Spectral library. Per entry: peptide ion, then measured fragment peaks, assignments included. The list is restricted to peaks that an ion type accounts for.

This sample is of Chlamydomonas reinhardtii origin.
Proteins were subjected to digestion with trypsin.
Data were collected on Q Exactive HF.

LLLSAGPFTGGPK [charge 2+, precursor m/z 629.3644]
* 199.181 | 13 a2+
* 201.124 | 1 int. LS
* 227.176 | 13 b2+
* 244.166 | 1 y2+
* 301.188 | 4 y3+
* 352.192 | 2 y7++
* 358.210 | 8 y4+
* 459.257 | 11 y5+
* 606.328 | 2 y6+
* 703.378 | 29 y7+
* 742.385 | 3 y8-H2O+
* 760.400 | 61 y8+
* 831.437 | 46 y9+
* 900.456 | 7 y10-H2O+
* 918.469 | 100 y10+
* 1031.553 | 63 y11+
Confidence: 99%

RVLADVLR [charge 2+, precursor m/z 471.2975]
* 157.109 | 2 y1-H2O+
* 158.093 | 3 y1-NH3+
* 175.119 | 22 y1+
* 387.272 | 37 y3+
* 462.785 | 46 parent-NH3++
* 538.301 | 30 b5-NH3+
* 555.326 | 100 b5+
* 573.343 | 6 y5+
* 637.373 | 12 b6-NH3+
* 654.395 | 47 b6+
* 686.422 | 31 y6+
* 767.481 | 20 b7+
* 785.490 | 39 y7+
Confidence: 99%

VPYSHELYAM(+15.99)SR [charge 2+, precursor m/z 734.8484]
* 110.072 | 2 immonium H
* 136.076 | 2 immonium Y
* 169.134 | 4 a2+
* 175.119 | 2 y1+
* 197.128 | 4 b2+
* 348.157 | 5 b6-H2O++
* 479.738 | 13 y8-CH4SO++
* 511.742 | 10 y8++
* 523.259 | 16 y9-CH4SO++
* 555.258 | 12 y9++
* 579.288 | 24 y5-CH4SO+
* 628.267 | 14 y10-NH3++
* 643.277 | 20 y5+
* 653.316 | 50 y11-CH4SO++
* 685.314 | 48 y11++
* 692.370 | 49 y6-CH4SO+
* 702.853 | 14 parent-CH4SO++
* 756.368 | 21 y6+
* 821.418 | 68 y7-CH4SO+
* 885.407 | 28 y7+
* 958.478 | 62 y8-CH4SO+
* 1022.463 | 22 y8+
* 1045.510 | 100 y9-CH4SO+
* 1208.562 | 92 y10-CH4SO+
Confidence: 99%

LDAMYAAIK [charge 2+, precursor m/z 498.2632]
* 129.102 | 8 y1-H2O+
* 136.076 | 24 immonium Y
* 147.113 | 11 y1+
* 201.124 | 30 a2+
* 229.119 | 36 b2+
* 260.197 | 17 y2+
* 300.156 | 17 b3+
* 306.146 | 29 int. YAA
* 318.111 | 12 int. DAM
* 331.235 | 26 y3+
* 366.149 | 36 int. AMY
* 402.271 | 33 y4+
* 437.185 | 36 int. AMYA
* 565.335 | 54 y5+
* 696.374 | 37 y6+
* 767.413 | 80 y7+
* 882.439 | 100 y8+
Confidence: 99%

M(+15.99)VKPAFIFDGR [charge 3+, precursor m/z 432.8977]
* 120.081 | 26 immonium F
* 158.093 | 5 y1-NH3+
* 175.120 | 7 y1+
* 215.114 | 5 y2-NH3+
* 219.117 | 5 a2+
* 232.141 | 53 y2+
* 233.166 | 8 int. FI-CO
* 261.159 | 3 int. FI
* 316.165 | 15 int. PAF
* 347.167 | 31 y3+
* 375.203 | 8 b3+
* 444.262 | 21 int. KPAF
* 477.213 | 3 y4-NH3+
* 494.237 | 100 y4+
* 543.301 | 15 b5+
* 607.317 | 78 y5+
* 626.366 | 17 b6-CH4SO+
* 690.361 | 56 b6+
Confidence: 99%

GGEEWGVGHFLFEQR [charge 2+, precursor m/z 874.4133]
* 159.092 | 1 immonium W
* 175.119 | 2 y1+
* 244.089 | 3 b3+
* 303.177 | 7 y2+
* 342.153 | 2 int. GHF
* 373.135 | 4 b4+
* 432.219 | 3 y3+
* 559.215 | 1 b5+
* 579.285 | 9 y4+
* 679.828 | 2 y11-NH3++
* 692.374 | 16 y5+
* 839.441 | 26 y6+
* 976.497 | 20 y7+
* 1033.518 | 92 y8+
* 1132.577 | 19 y9+
* 1189.609 | 100 y10+
* 1375.677 | 35 y11+
Confidence: 99%